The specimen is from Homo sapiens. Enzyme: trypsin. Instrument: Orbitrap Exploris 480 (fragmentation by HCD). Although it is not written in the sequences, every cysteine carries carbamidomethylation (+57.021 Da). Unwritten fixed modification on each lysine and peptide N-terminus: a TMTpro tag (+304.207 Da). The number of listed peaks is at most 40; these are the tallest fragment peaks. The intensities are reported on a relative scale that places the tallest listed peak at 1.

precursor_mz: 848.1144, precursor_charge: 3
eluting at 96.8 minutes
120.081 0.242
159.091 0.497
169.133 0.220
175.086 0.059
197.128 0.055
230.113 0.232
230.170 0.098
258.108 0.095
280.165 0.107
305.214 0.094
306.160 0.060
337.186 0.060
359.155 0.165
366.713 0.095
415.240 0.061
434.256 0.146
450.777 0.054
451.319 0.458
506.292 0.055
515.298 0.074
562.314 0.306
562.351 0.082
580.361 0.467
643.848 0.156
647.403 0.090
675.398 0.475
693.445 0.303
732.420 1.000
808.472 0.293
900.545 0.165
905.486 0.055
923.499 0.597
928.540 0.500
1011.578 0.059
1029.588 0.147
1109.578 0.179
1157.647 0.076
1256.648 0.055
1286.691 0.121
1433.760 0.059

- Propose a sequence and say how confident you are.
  {"EQLGPVTQEFWDN(+0.98)LEK": "almost certain, 99%"}

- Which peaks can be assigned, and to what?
  * 120.081 = immonium F
* 159.091 = immonium W
* 169.133 = int PV-CO
* 197.128 = int PV
* 230.113 = int TQ
* 258.108 = int QE
* 305.214 = intact tag
* 359.155 = int TQE
* 434.256 = b1
* 451.319 = y1
* 562.314 = b2
* 562.351 = y2-H2O
* 580.361 = y2
* 647.403 = a3
* 675.398 = b3
* 693.445 = y3
* 732.420 = b4
* 808.472 = y4
* 900.545 = a6
* 905.486 = y5-H2O
* 923.499 = y5
* 928.540 = b6
* 1011.578 = b7-H2O
* 1029.588 = b7
* 1109.578 = y6
* 1157.647 = b8
* 1256.648 = y7
* 1286.691 = b9
* 1433.760 = b10